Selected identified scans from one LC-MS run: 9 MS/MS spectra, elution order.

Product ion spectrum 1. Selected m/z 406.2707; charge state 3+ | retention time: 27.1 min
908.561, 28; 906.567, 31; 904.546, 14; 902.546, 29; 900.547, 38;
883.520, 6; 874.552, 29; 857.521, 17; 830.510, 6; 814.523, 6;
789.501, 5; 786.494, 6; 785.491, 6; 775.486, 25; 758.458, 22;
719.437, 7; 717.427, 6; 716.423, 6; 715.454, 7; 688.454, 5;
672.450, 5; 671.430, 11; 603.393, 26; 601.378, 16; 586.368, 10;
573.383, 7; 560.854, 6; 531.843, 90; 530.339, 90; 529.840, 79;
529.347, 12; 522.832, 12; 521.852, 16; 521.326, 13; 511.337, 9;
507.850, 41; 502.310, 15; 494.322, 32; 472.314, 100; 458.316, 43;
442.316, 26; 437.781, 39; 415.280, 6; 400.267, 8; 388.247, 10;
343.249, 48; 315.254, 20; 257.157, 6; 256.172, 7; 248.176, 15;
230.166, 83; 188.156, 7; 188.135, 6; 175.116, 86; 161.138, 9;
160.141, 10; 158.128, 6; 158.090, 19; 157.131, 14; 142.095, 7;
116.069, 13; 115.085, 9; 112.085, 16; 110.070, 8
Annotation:
  175.12 y1
  688.45 y4
  775.49 y5
  388.25 y5++
  874.55 y6
  437.78 y6++
  343.25 b1
  442.32 b2
  529.35 b3
  586.37 b4
  472.31 b5++
  521.85 b6++
  158.09 y1-NH3
  256.17 y2-H2O
  257.16 y2-NH3
  671.43 y4-NH3
  758.46 y5-NH3
  857.52 y6-NH3
  511.34 b3-H2O
  315.25 a1
  400.27 p-H2O+++
  502.31 int SGK[TMT6plex]
  601.38 int VSGK[TMT6plex]
  112.09 immonium R-NH3
  230.17 cleaved tag
Rank 1: [TMT6plex]-IVSGK[TMT6plex]VR
Estimated probability: 0.99

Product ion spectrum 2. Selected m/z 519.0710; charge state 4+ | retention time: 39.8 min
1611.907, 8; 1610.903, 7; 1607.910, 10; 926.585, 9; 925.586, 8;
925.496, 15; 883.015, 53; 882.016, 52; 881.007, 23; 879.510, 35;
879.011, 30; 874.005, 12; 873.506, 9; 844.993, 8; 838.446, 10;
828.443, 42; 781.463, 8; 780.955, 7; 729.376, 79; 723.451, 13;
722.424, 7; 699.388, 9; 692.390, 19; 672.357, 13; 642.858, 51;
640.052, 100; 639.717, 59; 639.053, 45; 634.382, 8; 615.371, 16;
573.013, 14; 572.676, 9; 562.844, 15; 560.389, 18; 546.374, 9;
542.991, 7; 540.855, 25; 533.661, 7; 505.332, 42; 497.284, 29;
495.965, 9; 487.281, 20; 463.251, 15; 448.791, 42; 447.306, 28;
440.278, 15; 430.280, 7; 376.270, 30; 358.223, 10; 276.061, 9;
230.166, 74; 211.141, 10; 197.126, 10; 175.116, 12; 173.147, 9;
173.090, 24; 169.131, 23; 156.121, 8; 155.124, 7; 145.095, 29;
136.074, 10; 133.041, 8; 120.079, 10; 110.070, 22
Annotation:
  376.27 y1
  447.31 y2
  560.39 y3
  723.45 y4
  540.86 y5++
  358.22 b1
  497.28 b4++
  542.99 b7+++
  430.28 y2-NH3
  136.07 immonium Y
  230.17 cleaved tag
Rank 1: [TMT6plex]-QYK[TMT6plex]DK[TMT6plex]YLAK[TMT6plex]
Estimated probability: 0.90

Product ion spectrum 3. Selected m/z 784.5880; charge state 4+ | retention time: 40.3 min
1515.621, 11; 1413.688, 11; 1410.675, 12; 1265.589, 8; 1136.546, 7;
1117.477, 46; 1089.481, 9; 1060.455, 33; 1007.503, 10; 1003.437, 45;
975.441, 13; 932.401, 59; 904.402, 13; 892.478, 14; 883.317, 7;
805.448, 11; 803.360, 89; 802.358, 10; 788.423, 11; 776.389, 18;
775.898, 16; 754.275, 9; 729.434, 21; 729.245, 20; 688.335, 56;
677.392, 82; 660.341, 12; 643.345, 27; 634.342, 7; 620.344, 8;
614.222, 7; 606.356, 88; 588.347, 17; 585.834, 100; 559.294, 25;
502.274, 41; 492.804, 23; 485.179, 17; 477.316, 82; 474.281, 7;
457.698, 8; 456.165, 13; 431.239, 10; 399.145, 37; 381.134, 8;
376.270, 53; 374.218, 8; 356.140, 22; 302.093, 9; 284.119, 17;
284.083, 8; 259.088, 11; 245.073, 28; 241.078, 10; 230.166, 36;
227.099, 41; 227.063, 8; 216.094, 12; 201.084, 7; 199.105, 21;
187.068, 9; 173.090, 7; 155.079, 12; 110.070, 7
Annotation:
  376.27 y1
  477.32 y2
  606.36 y3
  677.39 y4
  805.45 y5
  892.48 y6
  1007.50 y7
  1136.55 y8
  1265.59 y9
  374.22 b2
  431.24 b3
  502.27 b4
  559.29 b5
  688.34 b6
  803.36 b7
  932.40 b8
  1003.44 b9
  1060.46 b10
  1117.48 b11
  1515.62 b15
  588.35 y3-H2O
  788.42 y5-NH3
  474.28 a4
  660.34 a6
  904.40 a8
  975.44 a9
  1089.48 a11
  155.08 int GP
  173.09 int EA-CO
  187.07 int GE
  199.11 int PE-CO
  201.08 int EA
  216.09 int SQ
  227.06 int ED-H2O
  227.10 int PE
  241.08 int EE-H2O
  245.07 int ED
  259.09 int EE
  284.08 int GED-H2O
  284.12 int GPE
  302.09 int GED
  356.14 int PEE
  399.15 int PEGD
  485.18 int PEEE
  614.22 int PEEEE
  729.25 int PEEEED
  230.17 cleaved tag
Rank 1: [TMT6plex]-GSGAGEDEAGGPEGDPEEEEDSQAETK[TMT6plex]
Estimated probability: 0.99

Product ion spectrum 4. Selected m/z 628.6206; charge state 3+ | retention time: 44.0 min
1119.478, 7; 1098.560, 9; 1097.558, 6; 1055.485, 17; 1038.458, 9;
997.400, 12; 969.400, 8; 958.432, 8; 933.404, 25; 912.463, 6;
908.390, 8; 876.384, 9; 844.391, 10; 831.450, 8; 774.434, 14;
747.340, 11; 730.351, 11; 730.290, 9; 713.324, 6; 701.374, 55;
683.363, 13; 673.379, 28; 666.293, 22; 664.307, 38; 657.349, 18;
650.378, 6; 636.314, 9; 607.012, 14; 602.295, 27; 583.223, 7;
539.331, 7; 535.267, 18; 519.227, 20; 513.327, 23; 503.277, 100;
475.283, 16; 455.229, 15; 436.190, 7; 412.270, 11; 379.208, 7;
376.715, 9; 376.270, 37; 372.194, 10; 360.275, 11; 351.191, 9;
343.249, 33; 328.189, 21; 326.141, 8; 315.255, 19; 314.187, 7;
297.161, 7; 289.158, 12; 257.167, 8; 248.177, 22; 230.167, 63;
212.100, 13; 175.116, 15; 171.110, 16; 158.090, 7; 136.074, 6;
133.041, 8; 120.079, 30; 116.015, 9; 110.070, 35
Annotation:
  175.12 y1
  289.16 y3
  436.19 y4
  583.22 y5
  730.29 y6
  343.25 b1
  503.28 b2
  701.37 b4
  912.46 b6
  158.09 y1-NH3
  372.19 y4-CH4SO
  519.23 y5-CH4SO
  666.29 y6-CH4SO
  908.39 y8-CH4SO
  1119.48 y10-CH4SO
  683.36 b4-H2O
  315.26 a1
  475.28 a2
  673.38 a4
  326.14 int PNN
  120.08 immonium F
  133.04 immonium C(cam)
  230.17 cleaved tag
Rank 1: [TMT6plex]-IC[Carbamidomethyl]PTPNNQFM[Oxidation]M[Oxidation]GGR
Estimated probability: 0.99

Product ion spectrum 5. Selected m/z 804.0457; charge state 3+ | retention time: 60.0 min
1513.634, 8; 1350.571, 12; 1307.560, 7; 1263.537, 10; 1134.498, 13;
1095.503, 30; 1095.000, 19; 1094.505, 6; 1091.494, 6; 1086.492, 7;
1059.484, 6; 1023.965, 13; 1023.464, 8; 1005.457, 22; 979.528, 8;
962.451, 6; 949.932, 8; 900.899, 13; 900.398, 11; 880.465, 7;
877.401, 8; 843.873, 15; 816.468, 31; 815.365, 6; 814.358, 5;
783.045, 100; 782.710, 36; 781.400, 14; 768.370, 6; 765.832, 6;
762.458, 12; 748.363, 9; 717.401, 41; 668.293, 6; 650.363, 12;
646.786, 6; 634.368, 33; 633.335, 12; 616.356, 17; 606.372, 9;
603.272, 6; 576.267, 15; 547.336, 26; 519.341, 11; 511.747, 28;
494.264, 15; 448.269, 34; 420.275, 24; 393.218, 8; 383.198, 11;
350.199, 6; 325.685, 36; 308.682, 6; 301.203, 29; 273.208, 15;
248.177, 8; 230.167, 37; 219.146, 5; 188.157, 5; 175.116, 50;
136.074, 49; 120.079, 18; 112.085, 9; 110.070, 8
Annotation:
  175.12 y1
  393.22 y3
  494.26 y4
  650.36 y5
  325.69 y5++
  383.20 y6++
  511.75 y9++
  576.27 y10++
  765.83 y13++
  815.37 y14++
  301.20 b1
  448.27 b2
  547.34 b3
  634.37 b4
  781.40 b5
  880.47 b6
  633.34 y5-NH3
  748.36 y6-NH3
  877.40 y7-NH3
  1005.46 y9-NH3
  1134.50 y10-NH3
  1263.54 y11-NH3
  1350.57 y12-NH3
  1513.63 y13-NH3
  616.36 b4-H2O
  717.40 b5-CH4SO
  816.47 b6-CH4SO
  979.53 b7-CH4SO
  949.93 b15-H2O++
  273.21 a1
  420.28 a2
  519.34 a3
  606.37 a4
  782.71 p-CH4SO+++
  112.09 immonium R-NH3
  120.08 immonium F
  136.07 immonium Y
  230.17 cleaved tag
Rank 1: [TMT6plex]-AFVSM[Oxidation]VYSEEGAEDRTFAR
Estimated probability: 0.99

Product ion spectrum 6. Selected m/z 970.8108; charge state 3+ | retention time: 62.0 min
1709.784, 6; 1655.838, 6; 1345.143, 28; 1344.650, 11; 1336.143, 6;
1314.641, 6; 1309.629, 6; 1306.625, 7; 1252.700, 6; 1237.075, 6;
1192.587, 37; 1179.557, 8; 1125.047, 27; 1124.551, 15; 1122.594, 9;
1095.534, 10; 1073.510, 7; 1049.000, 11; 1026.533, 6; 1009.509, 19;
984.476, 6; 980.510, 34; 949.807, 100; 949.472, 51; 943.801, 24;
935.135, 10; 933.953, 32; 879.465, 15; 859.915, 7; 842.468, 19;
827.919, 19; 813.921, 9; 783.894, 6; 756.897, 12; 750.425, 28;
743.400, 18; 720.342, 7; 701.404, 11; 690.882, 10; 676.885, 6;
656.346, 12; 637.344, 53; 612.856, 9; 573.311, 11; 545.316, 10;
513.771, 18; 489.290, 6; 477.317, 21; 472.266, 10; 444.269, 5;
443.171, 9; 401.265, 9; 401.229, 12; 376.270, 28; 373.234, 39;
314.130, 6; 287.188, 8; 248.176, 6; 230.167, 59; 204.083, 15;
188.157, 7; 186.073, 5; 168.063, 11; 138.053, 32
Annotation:
  376.27 y1
  477.32 y2
  637.34 y3
  750.43 y4
  879.47 y5
  980.51 y6
  1095.53 y7
  1192.59 y8
  1306.63 y9
  287.19 b1
  401.23 b2
  472.27 b3
  573.31 b4
  720.34 b5
  859.92 b13++
  656.35 b5-CH4SO
  1026.53 b8-CH4SO
  1073.51 b8-NH3
  1252.70 b10-CH4SO
  373.23 a2
  444.27 a3
  545.32 a4
  949.47 p-CH4SO+++
  314.13 int PDT
  443.17 int PDTE
  230.17 cleaved tag
  949.81 p-CH4SO+++ isotope
Rank 1: [TMT6plex]-GNATM[Oxidation]VRDILQC[Carbamidomethyl]NPDTEIC[Carbamidomethyl]TK[TMT6plex]
Estimated probability: 0.99

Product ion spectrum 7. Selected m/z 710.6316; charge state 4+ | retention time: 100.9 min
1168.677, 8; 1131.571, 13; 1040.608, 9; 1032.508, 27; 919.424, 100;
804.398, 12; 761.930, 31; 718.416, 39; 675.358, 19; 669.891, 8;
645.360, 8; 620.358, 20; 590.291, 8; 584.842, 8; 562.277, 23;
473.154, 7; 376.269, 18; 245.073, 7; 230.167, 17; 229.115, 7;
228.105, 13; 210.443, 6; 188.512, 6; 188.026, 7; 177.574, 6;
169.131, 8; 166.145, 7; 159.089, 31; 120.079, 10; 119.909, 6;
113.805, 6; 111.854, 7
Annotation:
  376.27 y1
  1040.61 y4
  1168.68 y5
  584.84 y5++
  620.36 y6++
  669.89 y7++
  718.42 y8++
  761.93 y9++
  562.28 b3
  675.36 b4
  804.40 b5
  919.42 b6
  1032.51 b7
  1131.57 b8
  229.12 int DL
  245.07 int ED
  120.08 immonium F
  159.09 immonium W
  230.17 cleaved tag
Rank 1: [TMT6plex]-ATC[Carbamidomethyl]LEDLVWSPVAQFC[Carbamidomethyl]K[TMT6plex]K[TMT6plex]
Estimated probability: 0.99

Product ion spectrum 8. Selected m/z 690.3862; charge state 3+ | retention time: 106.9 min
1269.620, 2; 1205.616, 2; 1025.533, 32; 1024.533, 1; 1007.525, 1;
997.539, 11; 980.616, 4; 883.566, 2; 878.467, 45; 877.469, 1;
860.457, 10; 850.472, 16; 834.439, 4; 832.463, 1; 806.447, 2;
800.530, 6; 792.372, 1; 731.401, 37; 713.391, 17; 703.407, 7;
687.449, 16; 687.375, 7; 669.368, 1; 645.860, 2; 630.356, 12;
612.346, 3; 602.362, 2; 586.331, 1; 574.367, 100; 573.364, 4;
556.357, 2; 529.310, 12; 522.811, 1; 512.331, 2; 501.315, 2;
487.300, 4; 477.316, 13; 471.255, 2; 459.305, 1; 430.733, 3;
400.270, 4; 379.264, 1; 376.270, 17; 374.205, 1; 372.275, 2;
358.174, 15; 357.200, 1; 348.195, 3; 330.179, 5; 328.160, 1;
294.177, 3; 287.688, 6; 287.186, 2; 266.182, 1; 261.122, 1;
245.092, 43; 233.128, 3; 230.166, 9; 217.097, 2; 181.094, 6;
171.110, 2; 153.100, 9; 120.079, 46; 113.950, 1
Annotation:
  376.27 y1
  477.32 y2
  574.37 y3
  287.69 y3++
  687.45 y4
  800.53 y5
  522.81 y7++
  287.19 b1
  400.27 b2
  529.31 b3
  630.36 b4
  731.40 b5
  878.47 b6
  1025.53 b7
  1269.62 b9
  459.31 y2-H2O
  556.36 y3-H2O
  883.57 y6-CH4SO
  980.62 y7-CH4SO
  612.35 b4-H2O
  713.39 b5-H2O
  860.46 b6-H2O
  1007.53 b7-H2O
  1205.62 b9-CH4SO
  372.28 a2
  501.32 a3
  602.36 a4
  703.41 a5
  850.47 a6
  997.54 a7
  217.10 int PM[Oxidation]-CO
  233.13 int M[Oxidation]I-CO
  245.09 int PM[Oxidation]
  261.12 int M[Oxidation]I
  358.17 int PM[Oxidation]I
  374.21 int M[Oxidation]IL
  471.26 int PM[Oxidation]IL
  120.08 immonium F
  230.17 cleaved tag
Rank 1: [TMT6plex]-GLETTFFPM[Oxidation]ILPTK[TMT6plex]
Estimated probability: 0.99

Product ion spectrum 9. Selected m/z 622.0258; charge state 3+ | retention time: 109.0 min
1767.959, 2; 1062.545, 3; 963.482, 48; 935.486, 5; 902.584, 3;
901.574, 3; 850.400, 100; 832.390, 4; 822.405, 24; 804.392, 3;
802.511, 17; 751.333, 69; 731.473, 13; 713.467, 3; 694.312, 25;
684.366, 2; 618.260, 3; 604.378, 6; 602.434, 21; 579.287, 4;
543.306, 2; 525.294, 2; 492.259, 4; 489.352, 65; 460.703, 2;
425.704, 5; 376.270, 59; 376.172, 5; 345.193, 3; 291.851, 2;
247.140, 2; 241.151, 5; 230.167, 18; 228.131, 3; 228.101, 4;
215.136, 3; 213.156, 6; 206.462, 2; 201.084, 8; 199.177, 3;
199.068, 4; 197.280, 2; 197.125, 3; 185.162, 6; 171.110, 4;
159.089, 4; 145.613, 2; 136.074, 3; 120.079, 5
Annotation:
  376.27 y1
  489.35 y2
  602.43 y3
  731.47 y4
  802.51 y5
  901.57 y6
  345.19 b1
  492.26 b2
  579.29 b3
  694.31 b4
  751.33 b5
  850.40 b6
  963.48 b7
  1062.55 b8
  713.47 y4-H2O
  832.39 b6-H2O
  822.41 a6
  935.49 a7
  171.11 int VA
  185.16 int VL-CO
  201.08 int AE
  213.16 int VL
  120.08 immonium F
  230.17 cleaved tag
  902.58 y6 isotope
Rank 1: [TMT6plex]-DFSDGVLVAELIK[TMT6plex]
Estimated probability: 0.99

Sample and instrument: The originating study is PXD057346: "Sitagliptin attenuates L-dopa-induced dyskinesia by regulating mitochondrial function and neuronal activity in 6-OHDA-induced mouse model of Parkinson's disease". The specimen is from Mus musculus. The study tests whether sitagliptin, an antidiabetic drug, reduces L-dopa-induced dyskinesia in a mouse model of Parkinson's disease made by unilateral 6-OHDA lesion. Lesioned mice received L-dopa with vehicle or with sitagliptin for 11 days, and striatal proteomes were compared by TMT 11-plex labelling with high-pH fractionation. The sample: run type: fraction series; material: striatum; mixed conditions: vehicle + L-dopa and sitagliptin + L-dopa; fraction: fraction 01. Proteins were subjected to digestion with trypsin. Peptides were fragmented with HCD and the spectra were recorded on Orbitrap Exploris 240.